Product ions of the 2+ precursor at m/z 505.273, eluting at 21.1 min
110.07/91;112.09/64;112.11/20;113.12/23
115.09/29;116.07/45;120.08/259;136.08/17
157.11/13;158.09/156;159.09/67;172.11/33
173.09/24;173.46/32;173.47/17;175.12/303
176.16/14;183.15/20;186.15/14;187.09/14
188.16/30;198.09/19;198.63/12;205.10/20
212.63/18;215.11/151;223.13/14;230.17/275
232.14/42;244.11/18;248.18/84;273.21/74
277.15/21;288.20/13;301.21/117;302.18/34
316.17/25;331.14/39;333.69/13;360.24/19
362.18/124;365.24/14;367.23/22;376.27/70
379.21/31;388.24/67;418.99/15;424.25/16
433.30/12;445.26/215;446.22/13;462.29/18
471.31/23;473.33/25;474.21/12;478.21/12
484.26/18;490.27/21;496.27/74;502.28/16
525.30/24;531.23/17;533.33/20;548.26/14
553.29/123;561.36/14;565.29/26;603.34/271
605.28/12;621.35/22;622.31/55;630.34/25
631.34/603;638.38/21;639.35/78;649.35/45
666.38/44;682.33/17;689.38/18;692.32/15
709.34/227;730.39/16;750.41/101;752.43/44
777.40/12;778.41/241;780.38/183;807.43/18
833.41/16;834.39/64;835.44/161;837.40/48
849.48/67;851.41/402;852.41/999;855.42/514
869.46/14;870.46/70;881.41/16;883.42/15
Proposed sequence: [TMT6plex]-ASGWFGR
Confidence in the match: 99%
Mods: a TMT 6/10/11-plex tag on the N-terminus | Calculated monoisotopic mass: 1008.5344 Da | Bonds covered: 6 of 6 | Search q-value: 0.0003 | Order not shown by the fragments: none
Annotation: 112.09 (imm. R-NH3), 120.08 (imm. F), 157.11 (y1-H2O), 158.09 (y1-NH3), 159.09 (imm. W), 175.12 (y1), 215.11 (y2-NH3), 230.17 (intact tag), 232.14 (y2), 273.21 (a1), 301.21 (b1), 331.14 (int SGW), 360.24 (a2), 362.18 (y3-NH3), 379.21 (y3), 388.24 (b2), 445.26 (b3), 478.21 (int SGWF), 496.27 (parent-H2O(2+)), 548.26 (y4-NH3), 565.29 (y4), 603.34 (a4), 605.28 (y5-NH3), 622.31 (y5), 631.34 (b4), 692.32 (y6-NH3), 709.34 (y6), 750.41 (a5), 778.41 (b5), 807.43 (a6), 835.44 (b6)

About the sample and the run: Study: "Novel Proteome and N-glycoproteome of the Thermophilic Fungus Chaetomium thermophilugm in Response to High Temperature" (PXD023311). Organism of origin: Thermochaetoides thermophila. Proteolysis: trypsin. MS2 spectra: HCD, acquired on Q Exactive Plus.